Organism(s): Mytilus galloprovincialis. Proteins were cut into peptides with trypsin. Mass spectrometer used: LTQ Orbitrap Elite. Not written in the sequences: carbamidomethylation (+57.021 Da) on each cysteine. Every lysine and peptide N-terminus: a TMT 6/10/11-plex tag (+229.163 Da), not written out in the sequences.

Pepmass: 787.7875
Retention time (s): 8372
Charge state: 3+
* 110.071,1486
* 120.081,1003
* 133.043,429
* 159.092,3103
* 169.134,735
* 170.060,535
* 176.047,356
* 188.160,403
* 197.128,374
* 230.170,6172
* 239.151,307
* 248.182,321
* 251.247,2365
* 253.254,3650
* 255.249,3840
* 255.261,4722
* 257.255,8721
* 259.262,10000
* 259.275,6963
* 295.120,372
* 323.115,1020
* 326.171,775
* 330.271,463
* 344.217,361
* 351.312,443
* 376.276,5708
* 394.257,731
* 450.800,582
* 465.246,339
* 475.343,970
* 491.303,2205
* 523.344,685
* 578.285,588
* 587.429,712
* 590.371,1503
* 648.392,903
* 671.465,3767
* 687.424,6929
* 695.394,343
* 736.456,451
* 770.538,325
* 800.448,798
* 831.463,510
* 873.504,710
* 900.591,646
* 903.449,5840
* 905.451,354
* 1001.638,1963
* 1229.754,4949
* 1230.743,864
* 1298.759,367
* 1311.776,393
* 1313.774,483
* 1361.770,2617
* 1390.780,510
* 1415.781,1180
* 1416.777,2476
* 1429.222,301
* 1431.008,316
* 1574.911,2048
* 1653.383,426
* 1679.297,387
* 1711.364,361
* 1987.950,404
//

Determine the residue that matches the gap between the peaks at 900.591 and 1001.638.
A gap of 101.047 fits threonine (T), residue mass 101.048.

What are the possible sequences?
KAEITLDCVWPVDK
Posterior probability: 0.99

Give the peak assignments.
687.424 y4 | 230.170 tag ion | 376.276 y1 | 1229.754 b7 | 159.092 imm. W | 491.303 y2 | 1001.638 b5 | 590.371 y3 | 394.257 b3^2 | 587.429 b1 | 873.504 y5 | 900.591 b4 | 450.800 b4^2 | 133.043 imm. C(cam) | 344.217 y4^2 | 695.394 b8^2

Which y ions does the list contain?
y1, y2, y3, y4 and y5.